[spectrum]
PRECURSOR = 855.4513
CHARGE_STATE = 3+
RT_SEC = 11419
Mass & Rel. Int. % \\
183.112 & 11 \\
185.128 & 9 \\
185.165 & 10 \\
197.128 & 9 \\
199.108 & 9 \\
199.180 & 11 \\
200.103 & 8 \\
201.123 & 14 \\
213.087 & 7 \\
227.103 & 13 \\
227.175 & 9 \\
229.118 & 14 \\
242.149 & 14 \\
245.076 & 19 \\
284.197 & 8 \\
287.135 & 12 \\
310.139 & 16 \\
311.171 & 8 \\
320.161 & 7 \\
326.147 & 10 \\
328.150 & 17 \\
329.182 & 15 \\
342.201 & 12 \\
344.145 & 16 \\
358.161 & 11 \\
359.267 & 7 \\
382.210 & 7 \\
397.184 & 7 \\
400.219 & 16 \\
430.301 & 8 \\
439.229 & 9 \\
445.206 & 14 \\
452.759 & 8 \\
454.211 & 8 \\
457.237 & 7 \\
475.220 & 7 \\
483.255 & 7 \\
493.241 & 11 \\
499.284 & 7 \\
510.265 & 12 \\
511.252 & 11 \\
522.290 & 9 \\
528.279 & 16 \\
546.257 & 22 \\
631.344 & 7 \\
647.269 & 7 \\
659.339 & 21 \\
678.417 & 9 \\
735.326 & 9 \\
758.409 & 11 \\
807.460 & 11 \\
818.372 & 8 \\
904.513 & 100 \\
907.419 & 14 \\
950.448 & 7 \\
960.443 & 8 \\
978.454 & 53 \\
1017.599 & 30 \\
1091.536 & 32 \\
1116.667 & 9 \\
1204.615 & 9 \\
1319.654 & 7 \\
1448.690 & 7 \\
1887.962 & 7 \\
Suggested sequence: NKYEEATAAILDEVLPETFALVK [very high]
Molecular formula: C117H186N26O38
Calculated mass: 2563.3421 Da
Intensity explained: 70%
Protein match: Protein translocase subunit SecA (secA, Q8KD18)
Protein's organism: Chlorobaculum tepidum
Precursor neutral mass: 2563.332 Da
Order taken from the database: N1-A6, T7-A8, T18-F19, L21-K23
Interpreted peaks: y3 at 359.267; y4 at 430.301; y6 at 678.417; y7 at 807.460; y8 at 904.513; y8^2 at 452.759; y9 at 1017.599; y10 at 1116.667; b6 at 735.326; b8 at 907.419; b8^2 at 454.211; b9 at 978.454; b10 at 1091.536; b11 at 1204.615; b12 at 1319.654; b13 at 1448.690; b5-NH3 at 647.269; b7-H2O at 818.372; b8-H2O^2 at 445.206; b9-H2O at 960.443; int AI at 185.128; int PE-CO at 199.108; int IL-CO at 199.180; int LD-CO at 201.123; int PE at 227.103; int IL at 227.175; int LD at 229.118; int DE at 245.076; int ALV at 284.197; int PET-H2O at 310.139; int TFA at 320.161; int PET at 328.150; int ILD at 342.201; int DEV at 344.145; int LDE at 358.161; int PETF at 475.220; int PETFA at 546.257; int PETFAL at 659.339

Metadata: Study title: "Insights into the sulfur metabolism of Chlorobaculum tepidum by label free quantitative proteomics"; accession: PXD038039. The sample analysed here came from Chlorobaculum tepidum TLS. Sample conditions: material: whole cell lysate; time: 20 hours post incubation. Protein digestion was performed with trypsin. Fragmentation technique: HCD.